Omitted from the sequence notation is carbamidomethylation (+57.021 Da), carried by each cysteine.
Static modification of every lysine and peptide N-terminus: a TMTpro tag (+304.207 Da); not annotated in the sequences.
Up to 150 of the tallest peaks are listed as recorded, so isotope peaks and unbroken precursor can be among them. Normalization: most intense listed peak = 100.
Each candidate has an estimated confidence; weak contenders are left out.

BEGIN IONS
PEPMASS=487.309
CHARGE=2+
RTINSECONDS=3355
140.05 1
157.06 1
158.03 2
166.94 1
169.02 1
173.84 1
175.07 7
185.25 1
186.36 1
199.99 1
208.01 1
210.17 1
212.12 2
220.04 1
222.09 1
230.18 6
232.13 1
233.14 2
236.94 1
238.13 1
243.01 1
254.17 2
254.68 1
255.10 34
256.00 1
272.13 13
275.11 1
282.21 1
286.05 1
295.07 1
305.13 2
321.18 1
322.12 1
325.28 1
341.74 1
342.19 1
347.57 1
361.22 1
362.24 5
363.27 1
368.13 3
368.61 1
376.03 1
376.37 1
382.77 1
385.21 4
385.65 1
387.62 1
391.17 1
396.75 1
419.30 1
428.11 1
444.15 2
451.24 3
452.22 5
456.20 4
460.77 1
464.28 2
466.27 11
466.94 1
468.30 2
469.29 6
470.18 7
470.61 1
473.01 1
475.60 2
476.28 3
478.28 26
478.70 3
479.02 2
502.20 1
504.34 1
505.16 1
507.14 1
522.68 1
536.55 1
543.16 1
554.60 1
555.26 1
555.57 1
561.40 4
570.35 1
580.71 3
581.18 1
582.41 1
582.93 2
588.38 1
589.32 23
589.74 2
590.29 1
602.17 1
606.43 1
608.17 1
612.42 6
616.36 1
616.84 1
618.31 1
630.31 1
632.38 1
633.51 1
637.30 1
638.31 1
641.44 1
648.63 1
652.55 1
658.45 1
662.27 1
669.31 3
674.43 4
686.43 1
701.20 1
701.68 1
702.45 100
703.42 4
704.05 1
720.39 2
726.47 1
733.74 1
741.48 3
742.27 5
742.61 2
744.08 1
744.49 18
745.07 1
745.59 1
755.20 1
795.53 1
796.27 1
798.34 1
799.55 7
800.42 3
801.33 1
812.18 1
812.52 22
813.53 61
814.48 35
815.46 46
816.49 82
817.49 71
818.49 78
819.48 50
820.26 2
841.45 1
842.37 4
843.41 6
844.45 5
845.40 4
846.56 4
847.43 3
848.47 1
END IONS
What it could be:
#1 GGGLLPR - confident, 99%
Elemental formula: C37[13C]7H77N11[15N]2O11
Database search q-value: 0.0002
Protein: PF00070 family, FAD-dependent NAD(P)-disulfide oxidoreductase (KY5_7475, A0A291QM00)
Protein positions: 208-214
Organism: Streptomyces formicae
Neutral mass: 972.603 Da
Order taken from the database: none
Peak identities: {"175.07": "y1", "272.13": "y2", "385.21": "y3", "612.42": "y6", "362.24": "b1", "476.28": "b3", "589.32": "b4", "702.45": "b5", "799.55": "b6", "158.03": "y1-NH3", "255.10": "y2-NH3", "368.13": "y3-NH3", "561.40": "a4", "674.43": "a5", "478.28": "precursor-H2O^2", "363.27": "b1 iso1", "703.42": "b5 iso1", "800.42": "b6 iso1"}

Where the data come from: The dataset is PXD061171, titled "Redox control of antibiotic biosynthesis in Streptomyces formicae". Species of origin: Streptomyces formicae. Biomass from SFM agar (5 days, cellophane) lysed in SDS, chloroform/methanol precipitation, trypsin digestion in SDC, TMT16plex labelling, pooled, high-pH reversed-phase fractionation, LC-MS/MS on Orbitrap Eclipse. Experimental condition: material: whole-cell biomass; medium: SFM agar; time: 5 days growth. Digest: trypsin. Spectra from Orbitrap Eclipse, fragmentation method CID. Low-resolution MS/MS; allow 0.5 m/z on fragment masses.